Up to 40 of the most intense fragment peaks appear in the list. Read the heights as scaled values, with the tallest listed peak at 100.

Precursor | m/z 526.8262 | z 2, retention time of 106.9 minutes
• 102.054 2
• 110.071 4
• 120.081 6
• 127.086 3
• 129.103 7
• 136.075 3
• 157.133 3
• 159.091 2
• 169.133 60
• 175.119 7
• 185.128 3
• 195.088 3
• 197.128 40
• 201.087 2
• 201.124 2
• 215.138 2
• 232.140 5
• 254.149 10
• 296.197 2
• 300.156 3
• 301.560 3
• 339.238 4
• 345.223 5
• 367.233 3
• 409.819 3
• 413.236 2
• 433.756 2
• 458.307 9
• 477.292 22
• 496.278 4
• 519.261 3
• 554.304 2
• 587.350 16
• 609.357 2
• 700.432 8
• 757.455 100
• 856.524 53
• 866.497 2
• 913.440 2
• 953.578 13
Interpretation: VPVGLELLGR
Reliability: 99%
Modifications: none; Elemental formula: C48H85N13O13; Precursor mass error: -1.1 ppm; Bonds covered: 9 of 9; Neutral mass: 1051.638 Da; Residues the ladder does not order: none
Fragment annotation: y1 +R = 175.119, y2 +G = 232.140, y3 +L = 345.223, y4 +L = 458.307, y5 +E = 587.350, y6 +L = 700.432, y7 +G = 757.455, y8 +V = 856.524, y9 +P = 953.578, y9(2+) = 477.292, b2 +VP = 197.128, b3 +V = 296.197, a2 = 169.133, internal-PVG = 254.149, internal-GLE = 300.156, internal-PVGL = 367.233, internal-GLEL = 413.236, internal-PVGLE = 496.278, internal-PVGLEL = 609.357, imm. E = 102.054

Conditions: Sample origin: Dreissena rostriformis bugensis. The sample was digested using trypsin. These spectra were measured on Q Exactive HF-X.